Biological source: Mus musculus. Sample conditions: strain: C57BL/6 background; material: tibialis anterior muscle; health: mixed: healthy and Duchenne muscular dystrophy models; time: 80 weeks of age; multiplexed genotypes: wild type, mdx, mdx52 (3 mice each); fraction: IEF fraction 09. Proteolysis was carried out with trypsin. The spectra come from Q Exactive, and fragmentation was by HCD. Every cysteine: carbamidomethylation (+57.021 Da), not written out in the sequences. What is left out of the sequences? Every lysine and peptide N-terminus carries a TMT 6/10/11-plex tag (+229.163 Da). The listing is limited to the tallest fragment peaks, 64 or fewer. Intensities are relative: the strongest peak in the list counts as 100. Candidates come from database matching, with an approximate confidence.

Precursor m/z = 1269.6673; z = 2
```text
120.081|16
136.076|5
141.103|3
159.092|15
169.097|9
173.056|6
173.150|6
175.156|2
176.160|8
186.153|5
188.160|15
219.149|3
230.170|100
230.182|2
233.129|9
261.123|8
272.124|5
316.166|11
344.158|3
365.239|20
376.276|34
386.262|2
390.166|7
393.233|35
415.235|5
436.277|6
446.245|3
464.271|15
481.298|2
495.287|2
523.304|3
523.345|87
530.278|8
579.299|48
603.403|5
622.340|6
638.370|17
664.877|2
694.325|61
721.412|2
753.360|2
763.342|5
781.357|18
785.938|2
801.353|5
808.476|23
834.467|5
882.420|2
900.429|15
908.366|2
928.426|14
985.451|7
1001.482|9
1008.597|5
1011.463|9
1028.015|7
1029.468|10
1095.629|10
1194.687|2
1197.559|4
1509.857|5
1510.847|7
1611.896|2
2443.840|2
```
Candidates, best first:
* YADDSFTPAFVSTVGIDFK | 99%
Molecular formula: C113[13C]8H178N22[15N]2O35
Calculated monoisotopic mass: 2537.3096 Da
Precursor mass error: +4.1 ppm
Explained intensity: 79%
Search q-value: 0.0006
Neutral mass: 2537.320 Da
Matched peaks: 376.276 = y1; 523.345 = y2; 638.370 = y3; 808.476 = y5; 1008.597 = y7; 1095.629 = y8; 1194.687 = y9; 1509.857 = y12; 393.233 = b1; 464.271 = b2; 579.299 = b3; 694.325 = b4; 781.357 = b5; 928.426 = b6; 1029.468 = b7; 1197.559 = b9; 763.342 = b5-H2O; 1011.463 = b7-H2O; 365.239 = a1; 436.277 = a2; 753.360 = a5; 900.429 = a6; 1001.482 = a7; 141.103 = PA-CO internal; 169.097 = PA internal; 316.166 = PAF internal; 415.235 = PAFV internal; 120.081 = immonium F; 136.076 = immonium Y; 230.170 = intact tag; 1510.847 = y12 13C